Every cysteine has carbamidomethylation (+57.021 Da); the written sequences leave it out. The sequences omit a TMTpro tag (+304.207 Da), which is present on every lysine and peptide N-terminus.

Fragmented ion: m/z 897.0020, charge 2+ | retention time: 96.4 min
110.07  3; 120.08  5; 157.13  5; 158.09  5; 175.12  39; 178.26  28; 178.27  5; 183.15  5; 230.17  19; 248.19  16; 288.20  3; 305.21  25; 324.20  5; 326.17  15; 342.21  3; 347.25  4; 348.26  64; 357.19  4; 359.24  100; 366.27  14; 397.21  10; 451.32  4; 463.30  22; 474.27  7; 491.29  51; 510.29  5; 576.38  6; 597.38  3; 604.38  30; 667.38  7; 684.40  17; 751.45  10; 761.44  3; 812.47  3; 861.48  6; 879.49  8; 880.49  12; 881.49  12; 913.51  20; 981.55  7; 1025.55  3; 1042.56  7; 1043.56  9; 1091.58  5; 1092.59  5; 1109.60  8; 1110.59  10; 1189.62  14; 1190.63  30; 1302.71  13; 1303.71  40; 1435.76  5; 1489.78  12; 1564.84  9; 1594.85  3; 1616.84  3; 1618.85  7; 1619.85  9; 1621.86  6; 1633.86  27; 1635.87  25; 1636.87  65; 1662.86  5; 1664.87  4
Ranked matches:
1. WIFETQPLDAIR [99%]
Modified residues: only the fixed ones; Calculated monoisotopic mass: 1791.9844 Da; Mass error: +2.8 ppm; Bond coverage: 10 of 11; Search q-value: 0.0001; Protein match: Xin actin-binding repeat-containing protein 1 (Xirp1, O70373); Position in protein: 309-320; Precursor neutral mass: 1791.989 Da
Ions assigned: 120.08 imm. F, 158.09 y1-NH3, 175.12 y1, 288.20 y2, 305.21 tag ion, 326.17 internal-PLD, 342.21 y3-NH3, 359.24 y3, 397.21 internal-PLDA, 463.30 a1, 474.27 y4, 491.29 b1, 510.29 internal-PLDAI, 576.38 a2, 604.38 b2, 667.38 y6-NH3, 684.40 y6, 751.45 b3, 812.47 y7, 880.49 b4, 881.49 b4+i, 913.51 y8, 981.55 b5, 1042.56 y9, 1043.56 y9+i, 1091.58 b6-H2O, 1092.59 b6-H2O+i, 1109.60 b6, 1110.59 b6+i, 1189.62 y10, 1302.71 y11

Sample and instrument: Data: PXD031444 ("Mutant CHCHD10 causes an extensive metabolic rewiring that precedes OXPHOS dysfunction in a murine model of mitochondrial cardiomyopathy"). The sample comes from Mus musculus. Recorded for this sample: material: heart. Digestion of the proteins employed trypsin. The measurements used Orbitrap Fusion Lumos as the mass spectrometer and HCD for fragmentation.